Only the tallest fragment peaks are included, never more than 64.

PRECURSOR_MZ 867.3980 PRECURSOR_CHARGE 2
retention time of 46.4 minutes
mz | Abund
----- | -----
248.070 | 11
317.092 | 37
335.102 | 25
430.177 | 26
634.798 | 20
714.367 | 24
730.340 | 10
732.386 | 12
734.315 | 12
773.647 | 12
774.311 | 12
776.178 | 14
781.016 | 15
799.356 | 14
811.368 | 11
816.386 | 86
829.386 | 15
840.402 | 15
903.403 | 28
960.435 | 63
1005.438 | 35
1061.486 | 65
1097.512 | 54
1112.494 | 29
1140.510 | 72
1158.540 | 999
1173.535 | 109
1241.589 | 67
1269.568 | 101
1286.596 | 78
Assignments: y7 = 816.386 | y9 = 960.435 | y10 = 1061.486 | y11 = 1158.540 | y12 = 1286.596 | b2 = 248.070 | b3 = 335.102 | y7-17 = 799.356 | y12-17 = 1269.568 | y12-18(2+) = 634.798 | b3-18 = 317.092 | b4-18 = 430.177
Interpretation: C(cam)SSIQPTGSPSEAEQR (confidence 99%)
Error: +7.4 ppm
Bond coverage: 7 of 15
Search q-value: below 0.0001
From protein: SRS20C (BN1205_033250, V4Z9J0)
Species: Toxoplasma gondii
Order not shown by the fragments: C1-S2, G8-S9, P10-R16

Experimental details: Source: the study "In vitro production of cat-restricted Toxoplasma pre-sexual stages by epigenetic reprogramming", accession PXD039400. Species listed for the study: Homo sapiens and Toxoplasma gondii RH. Experimental condition: strain: RH AP2XII-1 mAID / AP2XI-2 mAID; material: infected human foreskin fibroblast cells; genotype: AP2XII-1 and AP2XI-2 conditional double knockdown (auxin-inducible degron); treatment: indole-3-acetic acid (AP2 depletion); time: 48 h; medium: DMEM with 10% fetal bovine serum. The protease here was trypsin. Spectrometer: Q Exactive HF.